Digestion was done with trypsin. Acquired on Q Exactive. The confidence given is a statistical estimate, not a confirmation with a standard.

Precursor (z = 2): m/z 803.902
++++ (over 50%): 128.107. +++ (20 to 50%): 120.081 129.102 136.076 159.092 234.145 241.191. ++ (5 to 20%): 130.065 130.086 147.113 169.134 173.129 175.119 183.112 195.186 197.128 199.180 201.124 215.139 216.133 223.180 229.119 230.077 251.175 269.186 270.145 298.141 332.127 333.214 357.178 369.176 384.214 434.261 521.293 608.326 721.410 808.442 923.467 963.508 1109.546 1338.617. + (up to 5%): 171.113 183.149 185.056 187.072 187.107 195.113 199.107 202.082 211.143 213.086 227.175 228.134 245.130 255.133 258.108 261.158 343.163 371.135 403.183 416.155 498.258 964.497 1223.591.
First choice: [Acetyl]-LLDNWDSLSSTVSK
Confidence in the match: 85%
Competing matches: anything else 15%
Formula: C70H111N17O26
Monoisotopic mass: 1605.7886 Da
Intensity explained: 66%
Cleavages seen: 12 of 13
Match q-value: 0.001
Observed mass: 1605.789 Da
Order not fixed by the main ion series: L1-L2
What each peak is:
147.113 → y1
234.145 → y2
333.214 → y3
434.261 → y4
521.293 → y5
608.326 → y6
721.410 → y7
808.442 → y8
923.467 → y9
1109.546 → y10
1223.591 → y11
1338.617 → y12
269.186 → b2
384.214 → b3
498.258 → b4
129.102 → y1-H2O
130.086 → y1-NH3
216.133 → y2-H2O
251.175 → b2-H2O
128.107 → a1
241.191 → a2
173.129 → internal-SL-CO
183.112 → internal-SL-H2O
187.107 → internal-VS
201.124 → internal-SL
202.082 → internal-DN-CO
229.119 → internal-LD
230.077 → internal-DN
343.163 → internal-LDN
403.183 → internal-DSLS
416.155 → internal-DNW
159.092 → imm. W